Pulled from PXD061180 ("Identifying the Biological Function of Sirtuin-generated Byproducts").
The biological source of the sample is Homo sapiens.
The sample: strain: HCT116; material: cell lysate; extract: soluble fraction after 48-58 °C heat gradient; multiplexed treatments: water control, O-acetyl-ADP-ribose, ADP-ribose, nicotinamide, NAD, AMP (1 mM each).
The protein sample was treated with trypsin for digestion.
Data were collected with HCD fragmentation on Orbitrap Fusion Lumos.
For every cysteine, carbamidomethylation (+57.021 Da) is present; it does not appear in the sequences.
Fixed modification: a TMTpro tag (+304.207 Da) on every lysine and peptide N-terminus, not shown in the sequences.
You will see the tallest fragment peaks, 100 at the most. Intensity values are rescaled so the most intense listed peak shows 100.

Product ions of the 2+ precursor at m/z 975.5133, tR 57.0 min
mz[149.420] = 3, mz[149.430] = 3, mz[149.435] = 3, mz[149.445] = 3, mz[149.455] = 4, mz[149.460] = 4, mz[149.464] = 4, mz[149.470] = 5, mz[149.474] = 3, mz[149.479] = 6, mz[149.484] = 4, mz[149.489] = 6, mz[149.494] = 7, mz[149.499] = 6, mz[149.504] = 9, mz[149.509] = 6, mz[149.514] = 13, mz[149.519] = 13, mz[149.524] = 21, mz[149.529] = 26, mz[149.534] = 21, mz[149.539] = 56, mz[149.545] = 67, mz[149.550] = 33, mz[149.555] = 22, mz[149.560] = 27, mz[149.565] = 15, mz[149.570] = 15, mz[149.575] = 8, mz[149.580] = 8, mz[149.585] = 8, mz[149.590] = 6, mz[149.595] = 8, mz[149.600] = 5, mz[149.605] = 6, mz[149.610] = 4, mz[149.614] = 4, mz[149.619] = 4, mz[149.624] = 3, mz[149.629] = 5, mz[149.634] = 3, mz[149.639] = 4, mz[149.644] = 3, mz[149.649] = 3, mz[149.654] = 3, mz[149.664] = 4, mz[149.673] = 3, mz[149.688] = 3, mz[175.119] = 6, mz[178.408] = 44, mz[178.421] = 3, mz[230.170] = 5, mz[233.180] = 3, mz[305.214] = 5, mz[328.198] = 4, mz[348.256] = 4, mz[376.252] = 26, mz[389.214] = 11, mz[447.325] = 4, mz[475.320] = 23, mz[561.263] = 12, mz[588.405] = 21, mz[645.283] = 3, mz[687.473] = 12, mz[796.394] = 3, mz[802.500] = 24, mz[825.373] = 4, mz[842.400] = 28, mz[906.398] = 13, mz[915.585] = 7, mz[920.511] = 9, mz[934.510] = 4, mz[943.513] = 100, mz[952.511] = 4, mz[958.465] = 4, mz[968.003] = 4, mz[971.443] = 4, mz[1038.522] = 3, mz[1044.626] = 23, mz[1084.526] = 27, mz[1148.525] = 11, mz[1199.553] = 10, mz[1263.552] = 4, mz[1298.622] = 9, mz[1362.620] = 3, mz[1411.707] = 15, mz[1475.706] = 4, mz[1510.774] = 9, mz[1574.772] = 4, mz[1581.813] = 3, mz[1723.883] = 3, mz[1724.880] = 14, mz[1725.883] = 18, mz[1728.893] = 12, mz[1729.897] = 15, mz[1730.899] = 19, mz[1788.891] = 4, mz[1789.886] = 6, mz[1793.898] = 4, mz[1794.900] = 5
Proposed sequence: AVLVDLEPGTM(+15.99)DS(+27.99)VR, fair or AVLVDLEP(+15.99)GTMDS(+27.99)VR, speculative
The doubt is over which residue is modified.
Precursor neutral mass: 1949.012 Da
Fragment ions, taking the likeliest candidate: [(943.513, "parent-CH4SO^2"), (842.400, "y8-CH4SO"), (1084.526, "y10-CH4SO"), (376.252, "b1"), (802.500, "b5"), (475.320, "b2"), (1044.626, "b7"), (588.405, "b3"), (1411.707, "y13-CH4SO"), (906.398, "y8"), (687.473, "b4"), (389.214, "y3"), (1148.525, "y10"), (1199.553, "y11-CH4SO"), (1298.622, "y12-CH4SO"), (1510.774, "y14-CH4SO"), (915.585, "b6"), (175.119, "y1"), (305.214, "cleaved tag"), (348.256, "a1"), (1475.706, "y13"), (1263.552, "y11"), (971.443, "y9-CH4SO"), (447.325, "a2"), (1574.772, "y14"), (1362.620, "y12")]